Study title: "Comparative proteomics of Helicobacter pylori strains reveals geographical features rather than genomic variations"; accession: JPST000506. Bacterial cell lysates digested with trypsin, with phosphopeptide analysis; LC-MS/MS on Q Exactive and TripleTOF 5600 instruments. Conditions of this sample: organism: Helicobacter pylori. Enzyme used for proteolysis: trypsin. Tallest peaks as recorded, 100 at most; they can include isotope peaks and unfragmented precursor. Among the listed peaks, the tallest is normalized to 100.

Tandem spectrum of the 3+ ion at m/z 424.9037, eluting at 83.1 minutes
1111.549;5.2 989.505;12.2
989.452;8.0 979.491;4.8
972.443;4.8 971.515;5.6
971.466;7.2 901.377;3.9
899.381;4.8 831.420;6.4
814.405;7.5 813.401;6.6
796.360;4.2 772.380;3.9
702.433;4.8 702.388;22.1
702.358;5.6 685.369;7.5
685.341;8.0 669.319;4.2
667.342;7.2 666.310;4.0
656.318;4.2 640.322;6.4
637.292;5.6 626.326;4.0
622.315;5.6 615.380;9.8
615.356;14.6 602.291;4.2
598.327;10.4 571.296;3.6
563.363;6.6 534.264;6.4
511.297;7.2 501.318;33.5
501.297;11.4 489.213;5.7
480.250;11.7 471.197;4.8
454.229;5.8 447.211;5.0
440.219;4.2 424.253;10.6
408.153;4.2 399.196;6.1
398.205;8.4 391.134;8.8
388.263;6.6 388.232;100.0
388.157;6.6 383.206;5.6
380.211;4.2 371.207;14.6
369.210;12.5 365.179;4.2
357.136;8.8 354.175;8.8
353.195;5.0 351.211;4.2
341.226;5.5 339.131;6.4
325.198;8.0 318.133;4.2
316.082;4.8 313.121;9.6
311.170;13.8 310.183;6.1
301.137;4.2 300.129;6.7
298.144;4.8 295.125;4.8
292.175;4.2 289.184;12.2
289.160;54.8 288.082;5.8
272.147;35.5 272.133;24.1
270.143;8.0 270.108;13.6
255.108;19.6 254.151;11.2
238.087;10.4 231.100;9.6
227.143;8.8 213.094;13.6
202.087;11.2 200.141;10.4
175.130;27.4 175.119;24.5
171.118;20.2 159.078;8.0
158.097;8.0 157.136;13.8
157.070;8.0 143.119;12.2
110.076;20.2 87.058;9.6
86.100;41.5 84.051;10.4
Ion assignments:
y1 +R: 175.12
y2 +N: 289.16
y3 +V: 388.23
y4 +L: 501.32
y5 +N: 615.36
y6 +S: 702.39
y7 +E: 831.42
y9 +GT: 989.51
b6: 571.30
b8 +SN: 772.38
y2-17: 272.13
y3-17: 371.21
y5-17: 598.33
y6-17: 685.37
y7-17: 814.41
b7-18: 640.32
a2: 143.12
Proposed peptide: VAIGTESNLVNR
Confidence: 0.99
Chemical formula: C53H93N17O19; Error: +4.6 ppm; Intensity explained: 33%; Precursor neutral mass: 1271.689 Da